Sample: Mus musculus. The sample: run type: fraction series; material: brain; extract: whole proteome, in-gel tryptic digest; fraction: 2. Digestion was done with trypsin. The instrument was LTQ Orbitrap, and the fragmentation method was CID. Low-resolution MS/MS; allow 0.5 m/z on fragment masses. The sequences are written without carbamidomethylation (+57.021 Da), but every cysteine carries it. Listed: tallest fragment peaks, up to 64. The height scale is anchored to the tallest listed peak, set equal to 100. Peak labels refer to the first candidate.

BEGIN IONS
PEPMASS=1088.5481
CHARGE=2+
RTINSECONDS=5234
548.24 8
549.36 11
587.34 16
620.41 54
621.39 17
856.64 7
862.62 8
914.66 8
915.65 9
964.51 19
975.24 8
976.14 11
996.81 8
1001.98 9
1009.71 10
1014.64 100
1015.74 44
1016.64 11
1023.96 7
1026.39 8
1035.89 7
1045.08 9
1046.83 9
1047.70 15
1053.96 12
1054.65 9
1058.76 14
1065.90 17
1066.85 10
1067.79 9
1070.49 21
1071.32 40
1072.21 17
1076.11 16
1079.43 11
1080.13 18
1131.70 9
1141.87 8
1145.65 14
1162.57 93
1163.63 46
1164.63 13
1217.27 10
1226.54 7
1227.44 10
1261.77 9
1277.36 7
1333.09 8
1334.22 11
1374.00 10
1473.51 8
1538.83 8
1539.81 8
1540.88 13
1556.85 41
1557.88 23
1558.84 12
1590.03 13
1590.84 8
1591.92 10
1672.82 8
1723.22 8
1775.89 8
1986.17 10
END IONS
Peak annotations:
587.34,y5
915.65,y9
1014.64,y10 +V
1556.85,y15
620.41,b6
862.62,b8 +EL
1047.70,b10 +AN
1162.57,b11 +D
1261.77,b12 +V
1226.54,y12-NH3
1538.83,y15-H2O
1539.81,y15-NH3
1145.65,b11-NH3
1079.43,p-H2O 2+
621.39,b6 13C
1015.74,y10 13C
1163.63,b11 13C
1557.88,y15 13C
Candidates, best first:
- ALINADELANDVAGAEALLDR plus a sodium ion in place of a proton (+21.982 Da), site not determined	0.40